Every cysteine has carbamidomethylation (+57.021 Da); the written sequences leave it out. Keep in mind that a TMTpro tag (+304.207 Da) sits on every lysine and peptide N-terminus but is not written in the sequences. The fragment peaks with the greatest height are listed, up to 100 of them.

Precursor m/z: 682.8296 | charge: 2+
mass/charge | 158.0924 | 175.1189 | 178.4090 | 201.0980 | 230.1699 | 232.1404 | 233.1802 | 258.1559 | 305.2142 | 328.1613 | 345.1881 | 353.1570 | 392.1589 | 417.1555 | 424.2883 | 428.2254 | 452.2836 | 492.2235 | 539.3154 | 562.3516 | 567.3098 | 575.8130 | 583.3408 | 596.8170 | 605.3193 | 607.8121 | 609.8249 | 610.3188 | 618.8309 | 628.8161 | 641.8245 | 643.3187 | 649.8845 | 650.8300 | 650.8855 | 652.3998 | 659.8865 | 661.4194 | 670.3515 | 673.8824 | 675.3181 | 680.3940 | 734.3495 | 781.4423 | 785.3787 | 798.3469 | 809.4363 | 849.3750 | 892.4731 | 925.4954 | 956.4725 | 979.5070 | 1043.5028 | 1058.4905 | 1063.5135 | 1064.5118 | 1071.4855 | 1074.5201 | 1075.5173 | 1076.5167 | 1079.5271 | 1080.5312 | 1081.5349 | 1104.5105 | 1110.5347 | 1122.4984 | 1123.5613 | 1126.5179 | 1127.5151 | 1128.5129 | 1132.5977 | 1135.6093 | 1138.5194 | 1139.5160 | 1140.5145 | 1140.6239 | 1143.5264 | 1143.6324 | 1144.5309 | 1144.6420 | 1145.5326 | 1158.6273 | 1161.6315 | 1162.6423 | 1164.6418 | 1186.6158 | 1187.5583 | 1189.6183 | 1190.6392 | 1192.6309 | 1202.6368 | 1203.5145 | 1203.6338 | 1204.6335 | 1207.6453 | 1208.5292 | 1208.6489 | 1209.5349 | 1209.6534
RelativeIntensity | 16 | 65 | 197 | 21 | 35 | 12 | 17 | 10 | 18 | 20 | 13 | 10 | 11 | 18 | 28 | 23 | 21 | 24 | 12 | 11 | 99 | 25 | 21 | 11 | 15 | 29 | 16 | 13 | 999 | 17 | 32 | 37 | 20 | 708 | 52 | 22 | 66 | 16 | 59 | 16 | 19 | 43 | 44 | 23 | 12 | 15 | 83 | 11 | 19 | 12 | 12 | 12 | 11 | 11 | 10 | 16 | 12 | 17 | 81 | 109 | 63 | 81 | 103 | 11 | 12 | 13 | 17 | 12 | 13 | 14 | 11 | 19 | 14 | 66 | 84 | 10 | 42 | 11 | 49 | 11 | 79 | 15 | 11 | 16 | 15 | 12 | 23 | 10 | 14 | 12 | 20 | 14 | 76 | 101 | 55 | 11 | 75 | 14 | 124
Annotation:
175.12	y1 +R
798.35	y6
452.28	b1 +F
567.31	b2 +D
680.39	b3 +I
809.44	b4 +E
956.47	b5 +M(ox)
1043.50	b6 +S
158.09	y1-NH3
258.16	y2-CH4SO
345.19	y3-CH4SO
392.16	y3-NH3
492.22	y4-CH4SO
734.35	y6-CH4SO
849.38	y7-CH4SO
892.47	b5-CH4SO
979.51	b6-CH4SO
424.29	a1
539.32	a2
652.40	a3
781.44	a4
650.83	parent-CH4SO++
305.21	intact tag
Rank 1: FDIEM(ox)SM(ox)R (0.90)
Mods: oxidation on M5 and oxidation on M7 | Chemical formula: C51[13C]7H94N12[15N]2O19S2 | Monoisotopic mass: 1363.6437 Da | Error: +0.7 ppm | Explained intensity: 28% | Bond coverage: 7 of 7 | Taxon: Homo sapiens | Observed mass: 1363.645 Da

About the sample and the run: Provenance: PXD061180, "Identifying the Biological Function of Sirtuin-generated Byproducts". The sample was sourced from Homo sapiens. Conditions of this sample: strain: HCT116; material: cell lysate; extract: soluble fraction after 48-58 °C heat gradient; multiplexed treatments: water control, O-acetyl-ADP-ribose, ADP-ribose, nicotinamide, NAD, AMP (1 mM each). Proteins were subjected to digestion with trypsin. Instrument: Orbitrap Fusion Lumos; fragmentation: HCD.